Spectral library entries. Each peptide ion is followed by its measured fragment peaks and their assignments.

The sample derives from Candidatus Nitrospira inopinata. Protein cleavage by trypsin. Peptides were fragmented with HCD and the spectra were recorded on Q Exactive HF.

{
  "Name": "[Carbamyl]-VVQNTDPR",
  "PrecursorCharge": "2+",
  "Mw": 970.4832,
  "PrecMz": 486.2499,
  "data": {"68.0416": 1, "70.0659": [4, "imm(P)"], "72.0816": [32, "imm(V)"], "84.0452": [3, "imm(Q-NH3)"], "84.0816": 2, "85.0115": 2, "86.0972": 8, "92.0171": 2, "101.0715": [6, "imm(Q)"], "102.0555": 1, "104.0535": 1, "104.0712": 1, "115.0871": [26, "a(1)"], "116.0710": 1, "117.1026": 3, "127.0867": 1, "129.1025": 1, "136.0759": 1, "143.0818": [28, "b(1)"], "158.1177": 2, "160.0430": 1, "171.1494": 8, "175.0539": 1, "175.1192": [9, "y(1)"], "178.0535": 4, "183.1130": 1, "197.1287": 3, "198.0875": 1, "199.1442": 3, "201.1238": 1, "210.0258": 5, "211.1081": 2, "215.9138": 2, "226.0826": 2, "228.1346": [8, "VQ internal"], "242.1502": [6, "b(2)"], "243.1091": [2, "QN internal"], "254.1617": [1, "y(2)-H2O"], "255.1458": [3, "y(2)-NH3"], "272.1720": [100, "y(2)"], "327.1304": 1, "327.2031": 1, "342.1778": [2, "VQN internal"], "441.1734": 4, "442.1568": 2, "442.2778": 1, "459.1842": [2, "QNTD internal"], "488.2464": [1, "y(4)"], "541.2257": 1, "585.2613": [1, "y(5)-NH3"], "602.2901": [9, "y(5)"], "713.3217": [3, "y(6)-NH3"], "730.3489": [11, "y(6)"], "797.3399": 1, "829.4175": [5, "y(7)"]}
}
Confidence: 90%

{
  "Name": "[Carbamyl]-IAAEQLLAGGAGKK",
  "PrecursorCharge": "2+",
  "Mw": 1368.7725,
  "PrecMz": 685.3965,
  "data": {"101.0716": [10, "imm(Q)"], "102.0556": [5, "imm(E)"], "110.0719": 11, "115.0871": [6, "AA-CO internal"], "116.0712": 7, "120.0813": 8, "127.0869": 10, "129.1026": [79, "a(1)"], "130.0865": [5, "y(1)-NH3"], "133.0863": 14, "136.0758": 6, "143.0819": [15, "AA internal"], "147.1130": [13, "y(1)"], "157.0974": [56, "b(1)"], "157.1337": [6, "LA-CO internal"], "173.0924": [6, "AE-CO internal"], "175.1193": 20, "185.1287": [13, "LA internal"], "186.1241": [11, "GK internal"], "187.1445": 15, "201.0873": [18, "AE internal"], "228.1347": [100, "b(2)"], "240.0983": [6, "EQ-H2O internal"], "242.1498": [5, "QL internal"], "256.1656": 7, "258.1091": [12, "EQ internal"], "272.1245": [16, "AAE internal"], "272.1722": 7, "299.1719": [52, "b(3)"], "303.4169": 5, "329.1460": [16, "AEQ internal"], "332.2296": [11, "y(3)"], "390.2133": 7, "400.1833": [11, "AAEQ internal"], "403.2662": [6, "y(4)"], "428.2147": [28, "b(4)"], "438.1950": 5, "442.2384": 5, "460.2880": [11, "y(5)"], "513.2679": 9, "517.3102": [46, "y(6)"], "536.3055": 7, "556.2739": [10, "b(5)"], "571.3943": 12, "571.8316": [7, "y(12)++"], "588.3474": [58, "y(7)"], "600.7759": 8, "607.3503": [15, "y(13)++"], "626.3518": 7, "648.8373": 8, "663.8935": 7, "669.3555": [12, "b(6)"], "701.4316": [61, "y(8)"], "755.9039": 5, "756.4069": 9, "814.5161": [40, "y(9)"], "824.4998": 7, "878.4584": 5, "925.5488": [15, "y(10)-NH3"], "942.5751": [27, "y(10)"], "1063.4866": 5, "1071.6167": [29, "y(11)"], "1142.6564": [20, "y(12)"], "1213.6932": [19, "y(13)"]}
}
Confidence: 90%